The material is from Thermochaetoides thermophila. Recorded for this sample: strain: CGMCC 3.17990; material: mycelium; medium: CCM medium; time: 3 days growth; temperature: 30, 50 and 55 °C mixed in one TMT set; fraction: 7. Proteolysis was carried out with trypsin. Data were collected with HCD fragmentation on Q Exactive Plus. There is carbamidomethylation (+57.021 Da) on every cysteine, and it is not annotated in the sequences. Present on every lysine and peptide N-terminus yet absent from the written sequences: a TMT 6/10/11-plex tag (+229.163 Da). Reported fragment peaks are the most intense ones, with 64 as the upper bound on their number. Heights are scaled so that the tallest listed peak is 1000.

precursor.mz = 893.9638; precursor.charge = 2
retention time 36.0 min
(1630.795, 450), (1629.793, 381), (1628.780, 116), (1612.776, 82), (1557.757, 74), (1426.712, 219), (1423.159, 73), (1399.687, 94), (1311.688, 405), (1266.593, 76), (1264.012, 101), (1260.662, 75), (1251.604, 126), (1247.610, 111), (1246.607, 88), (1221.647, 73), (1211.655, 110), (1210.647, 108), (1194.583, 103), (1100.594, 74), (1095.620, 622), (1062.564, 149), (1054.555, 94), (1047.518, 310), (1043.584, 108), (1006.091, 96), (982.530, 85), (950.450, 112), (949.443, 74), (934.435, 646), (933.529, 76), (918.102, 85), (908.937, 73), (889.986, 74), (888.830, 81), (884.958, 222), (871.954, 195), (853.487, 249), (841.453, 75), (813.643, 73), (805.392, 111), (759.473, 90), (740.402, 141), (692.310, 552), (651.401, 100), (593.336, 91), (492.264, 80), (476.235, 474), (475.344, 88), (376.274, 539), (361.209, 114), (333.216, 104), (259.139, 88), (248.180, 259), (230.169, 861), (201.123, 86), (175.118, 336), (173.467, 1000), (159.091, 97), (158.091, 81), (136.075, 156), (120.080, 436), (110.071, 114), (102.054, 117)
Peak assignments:
175.118,y1
593.336,y5
740.402,y6
853.487,y7
982.530,y8
1095.620,y9
1210.647,y10
1311.688,y11
1426.712,y12
361.209,b1
476.235,b2
692.310,b4
805.392,b5
934.435,b6
1047.518,b7
1194.583,b8
1251.604,b9
158.091,y1-NH3
259.139,y2-NH3
333.216,a1
884.958,prec-H2O++
102.054,immonium E
120.080,immonium F
230.169,intact tag
1211.655,y10 isotope
ID: MDTDLEIFGFLTR, probability 99%
Chemical formula: C78[13C]4H128N17[15N]O24S | Calculated mass: 1785.9174 Da | Intensity explained: 53% | Backbone bonds with an ion: 10 of 12 | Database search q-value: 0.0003 | Protein: Aminopeptidase-like protein (CTHT_0067260, G0SGR2) | Residues: 296-308 | Observed mass: 1785.913 Da